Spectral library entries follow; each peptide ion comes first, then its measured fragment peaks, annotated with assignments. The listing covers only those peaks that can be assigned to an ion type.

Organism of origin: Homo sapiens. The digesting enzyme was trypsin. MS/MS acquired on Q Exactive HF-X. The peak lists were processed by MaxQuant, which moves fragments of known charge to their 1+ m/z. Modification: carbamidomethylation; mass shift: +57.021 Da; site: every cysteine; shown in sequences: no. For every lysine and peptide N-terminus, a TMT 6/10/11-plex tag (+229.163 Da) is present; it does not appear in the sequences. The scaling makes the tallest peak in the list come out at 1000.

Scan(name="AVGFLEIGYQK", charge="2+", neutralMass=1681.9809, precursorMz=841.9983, peaks=[(101.071, 32, "imm Q"), (120.081, 126, "imm F"), (136.076, 84, "imm Y"), (230.170, 1000, "tag ion"), (243.134, 28, "int(LE)"), (273.211, 125, "a1"), (301.207, 365, "b1"), (372.281, 108, "a2"), (376.275, 323, "y1"), (400.276, 200, "b2"), (457.298, 189, "b3"), (487.308, 29, "y2-NH3"), (504.336, 135, "y2"), (576.372, 130, "a4"), (604.366, 228, "b4"), (667.398, 82, "y3"), (689.457, 35, "a5"), (717.451, 151, "b5"), (724.420, 303, "y4"), (837.505, 75, "y5"), (846.493, 171, "b6"), (959.578, 44, "b7"), (966.549, 53, "y6"), (1016.601, 84, "b8"), (1079.632, 66, "y7"), (1179.666, 36, "b9"), (1283.719, 115, "y9"), (1307.721, 42, "b10")])
Estimated confidence: very high

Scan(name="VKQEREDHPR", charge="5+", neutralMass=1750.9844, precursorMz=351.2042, peaks=[(102.055, 49, "imm E"), (110.072, 1000, "imm H"), (112.087, 81, "imm R-NH3"), (136.590, 120, "y2^2"), (157.109, 21, "y1-H2O"), (158.093, 146, "y1-NH3"), (175.120, 725, "y1"), (230.171, 568, "tag ion"), (254.162, 39, "y2-H2O"), (255.146, 112, "y2-NH3"), (272.173, 621, "y2"), (301.245, 41, "a1"), (329.239, 66, "b1"), (367.241, 48, "b5^3"), (407.783, 35, "b3^2"), (409.232, 79, "y3"), (472.307, 20, "b4^2"), (686.499, 115, "b2"), (1343.774, 52, "b7")])
Estimated confidence: very high

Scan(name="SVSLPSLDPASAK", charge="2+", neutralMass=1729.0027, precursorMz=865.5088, peaks=[(185.092, 25, "int(PS)"), (230.170, 328, "tag ion"), (256.129, 15, "int(PAS)"), (289.207, 45, "a1"), (298.175, 15, "int(SLP)"), (317.202, 213, "b1"), (376.275, 190, "y1"), (388.275, 102, "a2"), (398.260, 21, "b2-H2O"), (413.203, 105, "int(PSLD)"), (416.270, 203, "b2"), (447.313, 102, "y2"), (475.308, 53, "a3"), (485.292, 98, "b3-H2O"), (503.303, 611, "b3"), (534.345, 142, "y3"), (588.392, 199, "a4"), (598.376, 129, "b4-H2O"), (605.382, 35, "y4"), (616.387, 379, "b4"), (684.424, 28, "y5-H2O"), (702.435, 1000, "y5"), (713.440, 15, "b5"), (772.476, 11, "a6"), (782.462, 11, "b6-H2O"), (800.473, 50, "b6"), (817.462, 87, "y6"), (885.561, 18, "a7"), (895.547, 11, "b7-H2O"), (913.556, 31, "b7"), (930.545, 24, "y7"), (1010.569, 14, "b8-H2O"), (1017.579, 31, "y8"), (1028.583, 286, "b8"), (1096.619, 18, "y9-H2O"), (1114.631, 323, "y9"), (1196.673, 12, "b10"), (1227.713, 24, "y10"), (1314.746, 44, "y11"), (1730.012, 458, "parent")])
Estimated confidence: very high

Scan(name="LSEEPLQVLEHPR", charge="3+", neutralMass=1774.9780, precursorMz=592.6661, peaks=[(101.071, 95, "imm Q"), (102.055, 123, "imm E"), (110.071, 194, "imm H"), (175.119, 133, "y1"), (183.149, 97, "int(PL-CO)"), (211.144, 48, "int(PL)"), (230.170, 314, "tag ion"), (235.119, 24, "int(HP)"), (249.098, 23, "int(EH-H2O)"), (255.145, 131, "y2-NH3"), (267.109, 44, "int(EH)"), (272.172, 242, "y2"), (315.259, 42, "a1"), (339.203, 74, "int(PLQ)"), (343.254, 112, "b1"), (380.193, 57, "int(LEH)"), (392.204, 37, "y3-NH3"), (409.231, 190, "y3"), (430.287, 107, "b2"), (479.261, 25, "int(VLEH)"), (520.263, 30, "y4-H2O"), (531.334, 82, "a3"), (538.273, 133, "y4"), (559.329, 345, "b3"), (651.357, 281, "y5"), (660.376, 184, "a4"), (670.360, 46, "b4-H2O"), (688.372, 1000, "b4"), (750.426, 246, "y6"), (785.424, 122, "b5"), (861.458, 113, "y7-NH3"), (870.514, 70, "a6"), (878.485, 191, "y7"), (898.508, 136, "b6"), (991.571, 41, "y8"), (1026.567, 63, "b7")])
Estimated confidence: very high

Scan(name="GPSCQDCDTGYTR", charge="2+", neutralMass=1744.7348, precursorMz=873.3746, peaks=[(112.087, 44, "imm R-NH3"), (133.043, 39, "imm C(cam)"), (136.076, 189, "imm Y"), (158.092, 99, "y1-NH3"), (175.119, 367, "y1"), (230.170, 480, "tag ion"), (259.140, 176, "y2-NH3"), (259.197, 156, "a1"), (276.166, 49, "y2"), (287.192, 290, "b1"), (322.140, 39, "int(TGY)"), (422.204, 51, "y3-NH3"), (443.282, 44, "a3"), (471.276, 108, "b3"), (496.252, 81, "y4"), (597.299, 1000, "y5"), (603.312, 50, "a4"), (631.307, 128, "b4"), (731.371, 42, "a5"), (759.364, 102, "b5"), (987.385, 64, "y8"), (1115.442, 40, "y9"), (1149.451, 470, "b8"), (1250.495, 39, "b9"), (1307.516, 136, "b10"), (1362.502, 51, "y11")])
Estimated confidence: very high